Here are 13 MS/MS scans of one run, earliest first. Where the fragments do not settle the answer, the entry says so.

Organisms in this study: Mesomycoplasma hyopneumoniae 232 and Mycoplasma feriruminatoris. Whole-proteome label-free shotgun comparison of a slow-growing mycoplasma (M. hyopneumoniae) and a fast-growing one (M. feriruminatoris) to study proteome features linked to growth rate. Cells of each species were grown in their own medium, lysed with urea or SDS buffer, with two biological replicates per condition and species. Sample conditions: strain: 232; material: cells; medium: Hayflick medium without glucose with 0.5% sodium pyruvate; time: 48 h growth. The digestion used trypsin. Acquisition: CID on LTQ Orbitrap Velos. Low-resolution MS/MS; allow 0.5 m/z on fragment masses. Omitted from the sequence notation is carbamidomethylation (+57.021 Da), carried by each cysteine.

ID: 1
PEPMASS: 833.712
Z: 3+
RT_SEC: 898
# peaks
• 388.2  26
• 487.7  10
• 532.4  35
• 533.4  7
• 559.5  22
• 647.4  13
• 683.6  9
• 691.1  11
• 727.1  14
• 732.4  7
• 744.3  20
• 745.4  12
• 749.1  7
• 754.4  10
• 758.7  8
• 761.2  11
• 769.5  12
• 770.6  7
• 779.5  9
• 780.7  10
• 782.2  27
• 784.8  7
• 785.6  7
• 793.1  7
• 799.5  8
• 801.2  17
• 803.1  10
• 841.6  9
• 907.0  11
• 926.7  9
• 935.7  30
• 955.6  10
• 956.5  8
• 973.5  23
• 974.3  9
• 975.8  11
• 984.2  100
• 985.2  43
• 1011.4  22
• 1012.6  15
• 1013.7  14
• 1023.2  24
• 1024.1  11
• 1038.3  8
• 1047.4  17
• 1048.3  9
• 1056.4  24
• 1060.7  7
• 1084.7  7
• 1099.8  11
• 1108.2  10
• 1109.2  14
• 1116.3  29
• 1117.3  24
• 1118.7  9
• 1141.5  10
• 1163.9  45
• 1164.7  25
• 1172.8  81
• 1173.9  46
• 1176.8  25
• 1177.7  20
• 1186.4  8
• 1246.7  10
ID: unidentified

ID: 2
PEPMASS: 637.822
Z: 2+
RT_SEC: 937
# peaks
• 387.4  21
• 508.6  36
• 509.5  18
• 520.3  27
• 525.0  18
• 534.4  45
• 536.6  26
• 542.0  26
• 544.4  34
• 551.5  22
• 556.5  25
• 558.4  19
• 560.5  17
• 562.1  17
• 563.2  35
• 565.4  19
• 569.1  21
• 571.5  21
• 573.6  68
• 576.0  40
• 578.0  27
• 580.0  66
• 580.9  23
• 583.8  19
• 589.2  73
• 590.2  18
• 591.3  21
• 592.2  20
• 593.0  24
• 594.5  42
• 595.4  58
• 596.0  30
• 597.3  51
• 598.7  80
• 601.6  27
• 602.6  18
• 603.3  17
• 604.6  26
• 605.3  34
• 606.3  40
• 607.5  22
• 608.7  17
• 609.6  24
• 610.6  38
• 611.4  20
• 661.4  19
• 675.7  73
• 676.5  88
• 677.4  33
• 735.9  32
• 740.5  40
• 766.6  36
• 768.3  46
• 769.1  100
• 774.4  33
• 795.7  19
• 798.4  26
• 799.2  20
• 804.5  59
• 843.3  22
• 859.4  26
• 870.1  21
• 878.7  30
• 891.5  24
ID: none found

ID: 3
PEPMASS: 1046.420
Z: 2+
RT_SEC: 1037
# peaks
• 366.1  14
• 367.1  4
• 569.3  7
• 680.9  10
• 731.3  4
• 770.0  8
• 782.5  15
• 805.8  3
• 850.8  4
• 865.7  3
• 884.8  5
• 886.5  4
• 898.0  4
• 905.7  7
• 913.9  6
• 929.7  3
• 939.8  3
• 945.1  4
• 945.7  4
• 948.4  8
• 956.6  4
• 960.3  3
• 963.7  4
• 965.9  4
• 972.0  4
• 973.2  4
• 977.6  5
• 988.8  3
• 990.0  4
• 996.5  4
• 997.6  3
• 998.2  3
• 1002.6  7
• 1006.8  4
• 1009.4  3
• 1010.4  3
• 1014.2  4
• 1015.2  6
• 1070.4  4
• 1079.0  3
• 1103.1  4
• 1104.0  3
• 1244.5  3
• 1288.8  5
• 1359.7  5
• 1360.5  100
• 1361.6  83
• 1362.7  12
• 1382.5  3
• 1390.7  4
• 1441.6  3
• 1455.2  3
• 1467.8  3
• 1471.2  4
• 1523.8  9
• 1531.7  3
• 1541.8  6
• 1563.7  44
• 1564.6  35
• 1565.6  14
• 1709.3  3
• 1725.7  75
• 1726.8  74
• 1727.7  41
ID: unidentified

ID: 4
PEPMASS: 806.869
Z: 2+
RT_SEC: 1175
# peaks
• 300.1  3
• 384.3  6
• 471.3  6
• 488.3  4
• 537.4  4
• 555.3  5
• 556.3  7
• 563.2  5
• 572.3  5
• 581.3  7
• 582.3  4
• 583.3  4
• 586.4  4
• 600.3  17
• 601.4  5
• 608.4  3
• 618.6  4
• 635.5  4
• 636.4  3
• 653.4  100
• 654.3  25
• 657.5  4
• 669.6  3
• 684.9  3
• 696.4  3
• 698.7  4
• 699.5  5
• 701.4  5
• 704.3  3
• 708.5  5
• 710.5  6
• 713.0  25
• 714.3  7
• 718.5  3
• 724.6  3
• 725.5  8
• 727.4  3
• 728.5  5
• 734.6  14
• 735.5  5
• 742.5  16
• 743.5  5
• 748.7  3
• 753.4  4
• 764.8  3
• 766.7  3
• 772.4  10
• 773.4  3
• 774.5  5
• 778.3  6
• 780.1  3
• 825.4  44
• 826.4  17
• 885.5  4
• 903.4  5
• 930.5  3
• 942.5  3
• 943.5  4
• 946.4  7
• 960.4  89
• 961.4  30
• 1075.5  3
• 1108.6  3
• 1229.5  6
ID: none found

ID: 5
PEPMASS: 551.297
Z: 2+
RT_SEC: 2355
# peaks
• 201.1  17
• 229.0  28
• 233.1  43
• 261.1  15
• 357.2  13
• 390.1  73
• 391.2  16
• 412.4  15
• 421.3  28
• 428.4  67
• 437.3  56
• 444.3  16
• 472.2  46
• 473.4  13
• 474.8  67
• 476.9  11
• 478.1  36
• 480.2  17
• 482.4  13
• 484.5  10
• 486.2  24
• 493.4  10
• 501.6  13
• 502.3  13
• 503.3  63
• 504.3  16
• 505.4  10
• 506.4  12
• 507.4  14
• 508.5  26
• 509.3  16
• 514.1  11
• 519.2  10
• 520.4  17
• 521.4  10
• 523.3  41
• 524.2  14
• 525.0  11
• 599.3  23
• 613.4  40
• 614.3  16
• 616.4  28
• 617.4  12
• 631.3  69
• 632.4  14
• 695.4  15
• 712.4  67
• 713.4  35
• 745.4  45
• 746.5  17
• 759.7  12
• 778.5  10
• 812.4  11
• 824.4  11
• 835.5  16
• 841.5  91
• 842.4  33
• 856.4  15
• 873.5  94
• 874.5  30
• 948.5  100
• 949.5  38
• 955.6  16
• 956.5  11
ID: VEQEILNEK - 0.90
Assignments: 390.1 y3; 503.3 y4; 616.4 y5; 745.4 y6; 873.5 y7; 437.3 y7++; 229.0 b2; 357.2 b3; 486.2 b4; 599.3 b5; 712.4 b6; 955.6 b8; 856.4 y7-NH3; 695.4 b6-NH3; 201.1 a2; 391.2 y3 iso1; 504.3 y4 iso1; 617.4 y5 iso1; 713.4 b6 iso1; 746.5 y6 iso1; 874.5 y7 iso1; 956.5 b8 iso1

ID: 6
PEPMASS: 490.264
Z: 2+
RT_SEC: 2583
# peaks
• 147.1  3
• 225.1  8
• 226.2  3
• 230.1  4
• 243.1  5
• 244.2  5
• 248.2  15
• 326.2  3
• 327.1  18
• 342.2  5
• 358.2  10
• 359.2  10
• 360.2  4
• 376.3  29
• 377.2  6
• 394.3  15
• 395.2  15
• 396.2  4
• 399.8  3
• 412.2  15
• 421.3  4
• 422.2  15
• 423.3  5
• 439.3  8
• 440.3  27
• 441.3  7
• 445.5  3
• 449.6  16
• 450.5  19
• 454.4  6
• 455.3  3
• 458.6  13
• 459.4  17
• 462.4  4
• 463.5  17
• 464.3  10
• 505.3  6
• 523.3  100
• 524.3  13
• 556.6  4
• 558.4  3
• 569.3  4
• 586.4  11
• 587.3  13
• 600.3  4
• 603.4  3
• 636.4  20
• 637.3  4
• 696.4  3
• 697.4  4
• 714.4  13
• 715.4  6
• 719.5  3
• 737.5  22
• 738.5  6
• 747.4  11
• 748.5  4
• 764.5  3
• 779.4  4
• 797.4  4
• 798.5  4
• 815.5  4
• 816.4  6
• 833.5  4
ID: QNTLFQTK - 0.98
Assignments: 147.1 y1; 248.2 y2; 376.3 y3; 523.3 y4; 636.4 y5; 737.5 y6; 243.1 b2; 358.2 y3-H2O; 505.3 y4-H2O; 719.5 y6-H2O; 225.1 b2-H2O; 326.2 b3-H2O; 327.1 b3-NH3; 439.3 b4-H2O; 440.3 b4-NH3; 586.4 b5-H2O; 587.3 b5-NH3; 714.4 b6-H2O; 815.5 b7-H2O; 816.4 b7-NH3; 377.2 y3 iso1; 441.3 b4-NH3 iso1; 524.3 y4 iso1; 637.3 y5 iso1; 738.5 y6 iso1

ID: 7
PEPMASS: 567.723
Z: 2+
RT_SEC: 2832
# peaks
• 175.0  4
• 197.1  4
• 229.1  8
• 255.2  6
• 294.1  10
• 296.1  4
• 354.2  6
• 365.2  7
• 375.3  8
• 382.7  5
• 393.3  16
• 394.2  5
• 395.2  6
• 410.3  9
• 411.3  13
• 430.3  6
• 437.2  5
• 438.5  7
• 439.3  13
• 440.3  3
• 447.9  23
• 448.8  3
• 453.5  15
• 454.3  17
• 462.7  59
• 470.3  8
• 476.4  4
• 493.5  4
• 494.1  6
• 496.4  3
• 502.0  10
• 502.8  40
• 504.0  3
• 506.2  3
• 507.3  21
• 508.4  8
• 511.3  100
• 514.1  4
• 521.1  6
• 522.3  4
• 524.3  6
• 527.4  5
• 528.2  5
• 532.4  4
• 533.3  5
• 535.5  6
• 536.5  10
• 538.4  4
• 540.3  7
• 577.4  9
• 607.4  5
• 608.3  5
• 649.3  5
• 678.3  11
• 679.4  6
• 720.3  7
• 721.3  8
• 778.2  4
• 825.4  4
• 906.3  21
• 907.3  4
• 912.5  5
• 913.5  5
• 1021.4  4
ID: none found

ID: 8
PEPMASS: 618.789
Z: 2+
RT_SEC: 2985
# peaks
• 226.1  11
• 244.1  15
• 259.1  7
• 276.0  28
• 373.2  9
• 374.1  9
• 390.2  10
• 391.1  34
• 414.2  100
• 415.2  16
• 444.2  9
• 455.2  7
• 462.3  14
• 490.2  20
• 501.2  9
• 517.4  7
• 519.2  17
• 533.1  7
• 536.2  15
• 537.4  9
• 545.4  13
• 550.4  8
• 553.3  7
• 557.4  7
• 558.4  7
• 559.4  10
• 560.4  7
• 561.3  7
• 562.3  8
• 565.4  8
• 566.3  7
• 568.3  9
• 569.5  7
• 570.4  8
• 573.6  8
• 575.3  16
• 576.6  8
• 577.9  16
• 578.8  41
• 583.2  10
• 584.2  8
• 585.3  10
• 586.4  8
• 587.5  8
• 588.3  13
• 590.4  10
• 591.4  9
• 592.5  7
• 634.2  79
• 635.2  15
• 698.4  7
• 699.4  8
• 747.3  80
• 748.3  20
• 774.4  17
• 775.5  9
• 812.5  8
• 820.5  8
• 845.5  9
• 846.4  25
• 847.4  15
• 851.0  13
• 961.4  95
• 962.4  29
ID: no reliable match

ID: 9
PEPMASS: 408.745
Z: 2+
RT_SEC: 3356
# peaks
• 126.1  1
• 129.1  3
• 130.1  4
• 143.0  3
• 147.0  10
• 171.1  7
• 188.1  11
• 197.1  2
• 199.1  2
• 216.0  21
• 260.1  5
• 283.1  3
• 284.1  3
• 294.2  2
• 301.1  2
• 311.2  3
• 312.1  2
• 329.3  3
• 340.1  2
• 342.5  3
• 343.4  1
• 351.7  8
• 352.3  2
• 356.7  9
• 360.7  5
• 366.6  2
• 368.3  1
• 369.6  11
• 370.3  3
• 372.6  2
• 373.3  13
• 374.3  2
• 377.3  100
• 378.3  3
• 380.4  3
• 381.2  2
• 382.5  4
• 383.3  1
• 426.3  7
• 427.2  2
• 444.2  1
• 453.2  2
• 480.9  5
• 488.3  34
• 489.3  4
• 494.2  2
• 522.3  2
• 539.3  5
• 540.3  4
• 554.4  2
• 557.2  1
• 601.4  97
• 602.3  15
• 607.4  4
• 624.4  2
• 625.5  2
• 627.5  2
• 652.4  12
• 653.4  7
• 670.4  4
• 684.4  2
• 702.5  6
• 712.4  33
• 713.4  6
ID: NTLDLIK - 0.95
Assignments: 147.0 y1; 260.1 y2; 373.3 y3; 488.3 y4; 601.4 y5; 702.5 y6; 351.7 y6++; 216.0 b2; 329.3 b3; 444.2 b4; 557.2 b5; 670.4 b6; 129.1 y1-H2O; 130.1 y1-NH3; 311.2 b3-H2O; 539.3 b5-H2O; 652.4 b6-H2O; 188.1 a2; 374.3 y3 iso1; 489.3 y4 iso1; 602.3 y5 iso1

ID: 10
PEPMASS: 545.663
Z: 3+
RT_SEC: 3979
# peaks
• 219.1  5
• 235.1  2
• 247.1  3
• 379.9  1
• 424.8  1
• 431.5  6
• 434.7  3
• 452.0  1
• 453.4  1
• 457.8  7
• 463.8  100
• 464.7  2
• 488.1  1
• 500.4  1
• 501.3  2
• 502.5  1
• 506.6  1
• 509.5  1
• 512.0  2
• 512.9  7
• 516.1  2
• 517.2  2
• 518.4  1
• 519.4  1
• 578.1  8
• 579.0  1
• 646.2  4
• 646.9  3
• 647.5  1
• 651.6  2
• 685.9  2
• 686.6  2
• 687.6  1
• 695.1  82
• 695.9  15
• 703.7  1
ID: no reliable match

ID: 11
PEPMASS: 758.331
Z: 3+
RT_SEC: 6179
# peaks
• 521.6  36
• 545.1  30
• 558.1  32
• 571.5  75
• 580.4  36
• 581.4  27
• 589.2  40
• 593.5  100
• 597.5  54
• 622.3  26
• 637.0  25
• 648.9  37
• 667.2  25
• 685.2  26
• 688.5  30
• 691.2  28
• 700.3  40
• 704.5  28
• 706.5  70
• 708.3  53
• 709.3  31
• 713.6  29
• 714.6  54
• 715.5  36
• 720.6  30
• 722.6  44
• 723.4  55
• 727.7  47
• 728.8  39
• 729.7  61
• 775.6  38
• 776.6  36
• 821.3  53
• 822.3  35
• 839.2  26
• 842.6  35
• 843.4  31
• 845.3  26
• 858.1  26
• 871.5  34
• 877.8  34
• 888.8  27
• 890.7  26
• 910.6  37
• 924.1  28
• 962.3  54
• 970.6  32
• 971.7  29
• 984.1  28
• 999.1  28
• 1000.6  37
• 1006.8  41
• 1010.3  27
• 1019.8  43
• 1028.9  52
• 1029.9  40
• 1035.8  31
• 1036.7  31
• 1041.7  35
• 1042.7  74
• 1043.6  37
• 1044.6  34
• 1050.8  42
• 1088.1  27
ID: no reliable match

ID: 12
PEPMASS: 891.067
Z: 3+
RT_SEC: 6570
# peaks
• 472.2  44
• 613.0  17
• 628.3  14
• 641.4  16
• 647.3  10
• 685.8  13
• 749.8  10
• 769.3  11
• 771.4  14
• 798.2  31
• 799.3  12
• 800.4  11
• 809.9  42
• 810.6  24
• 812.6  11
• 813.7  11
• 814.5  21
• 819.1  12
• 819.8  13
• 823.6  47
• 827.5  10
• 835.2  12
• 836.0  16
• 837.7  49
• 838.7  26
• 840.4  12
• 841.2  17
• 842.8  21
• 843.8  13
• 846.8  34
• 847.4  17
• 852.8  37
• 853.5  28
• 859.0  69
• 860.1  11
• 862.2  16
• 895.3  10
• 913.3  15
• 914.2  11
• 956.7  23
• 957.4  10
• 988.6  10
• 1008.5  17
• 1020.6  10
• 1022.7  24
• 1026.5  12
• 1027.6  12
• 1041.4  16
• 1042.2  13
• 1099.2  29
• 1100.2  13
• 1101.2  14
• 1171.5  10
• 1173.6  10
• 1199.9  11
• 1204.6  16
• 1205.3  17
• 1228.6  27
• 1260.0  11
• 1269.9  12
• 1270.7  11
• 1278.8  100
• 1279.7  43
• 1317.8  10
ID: unassigned

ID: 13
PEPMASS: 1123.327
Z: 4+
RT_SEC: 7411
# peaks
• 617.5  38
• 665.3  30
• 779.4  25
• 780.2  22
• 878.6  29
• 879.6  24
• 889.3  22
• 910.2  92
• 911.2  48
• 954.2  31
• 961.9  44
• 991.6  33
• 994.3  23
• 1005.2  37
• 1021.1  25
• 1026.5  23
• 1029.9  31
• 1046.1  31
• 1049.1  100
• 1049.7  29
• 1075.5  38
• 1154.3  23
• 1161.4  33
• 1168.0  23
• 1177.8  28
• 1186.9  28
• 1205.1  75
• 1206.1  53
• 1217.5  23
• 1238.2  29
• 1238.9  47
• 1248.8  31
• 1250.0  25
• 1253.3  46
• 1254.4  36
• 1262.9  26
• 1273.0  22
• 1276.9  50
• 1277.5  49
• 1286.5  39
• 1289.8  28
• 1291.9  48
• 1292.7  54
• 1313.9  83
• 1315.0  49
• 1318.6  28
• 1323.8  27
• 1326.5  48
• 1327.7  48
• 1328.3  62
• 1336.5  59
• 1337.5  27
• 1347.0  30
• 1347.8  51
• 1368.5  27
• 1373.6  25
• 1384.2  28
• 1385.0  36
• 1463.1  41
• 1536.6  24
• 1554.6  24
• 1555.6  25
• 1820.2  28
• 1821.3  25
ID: no reliable match